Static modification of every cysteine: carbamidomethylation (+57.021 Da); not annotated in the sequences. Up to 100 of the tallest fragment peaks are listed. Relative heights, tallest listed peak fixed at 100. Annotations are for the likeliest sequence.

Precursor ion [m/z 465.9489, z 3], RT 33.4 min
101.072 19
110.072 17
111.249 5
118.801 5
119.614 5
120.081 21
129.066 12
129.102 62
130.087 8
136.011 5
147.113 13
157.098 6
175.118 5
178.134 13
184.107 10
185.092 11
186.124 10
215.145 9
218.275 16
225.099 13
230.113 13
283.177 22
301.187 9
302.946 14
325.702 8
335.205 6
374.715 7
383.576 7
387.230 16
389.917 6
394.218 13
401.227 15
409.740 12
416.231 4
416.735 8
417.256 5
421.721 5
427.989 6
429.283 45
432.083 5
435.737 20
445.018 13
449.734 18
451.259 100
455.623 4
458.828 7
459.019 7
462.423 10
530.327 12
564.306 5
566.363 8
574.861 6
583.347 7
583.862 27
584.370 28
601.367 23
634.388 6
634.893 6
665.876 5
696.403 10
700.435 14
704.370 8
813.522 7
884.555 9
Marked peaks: y1 +K (147.113), y4 +PGK (429.283), y4^2 (215.145), y5 +T (530.327), y6 +A (601.367), y6^2 (301.187), y7 +V (700.435), y8 +L (813.522), y9 +A (884.555), y12^2 +PGK (583.862), y13^2 +T (634.388), b2 +GA (129.066), b3 +T (230.113), b8 (696.403), y1-H2O (129.102), y1-NH3 (130.087), y12-H2O^2 (574.861), a2 (101.072), int(PGK) (283.177), int(PGKALV) (566.363), y13^2+i (634.893)
Candidates, best first:
1) GATPGKALVATPGKK (prob. 99%)
Mods: none
Elemental formula: C62H110N18O18
Monoisotopic mass: 1394.8245 Da
Precursor mass error: +0.2 ppm
Share of listed intensity explained: 40%
Backbone bonds with an ion: 9 of 14
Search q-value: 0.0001
Protein match: Nucleolin (NCL, P19338)
Species: Homo sapiens
Observed mass: 1394.825 Da
Residues the ladder does not order: G1-A2, P4-K6, P12-K14

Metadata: The specimen is from Homo sapiens. Affinity purification–mass spectrometry to identify interaction partners of the histone acetyltransferase KAT6A. FLAG-HA-tagged wild-type KAT6A, a winged helix WH1 KQ-AA DNA-binding mutant and a FLAG-HA-GFP control were stably expressed in HEK293 cells and immunoprecipitated, in biological triplicates. Recorded for this sample: strain: HEK293; material: cells; extract: FLAG immunoprecipitation. For digestion, trypsin was used. Recorded with HCD fragmentation (instrument: Q Exactive HF).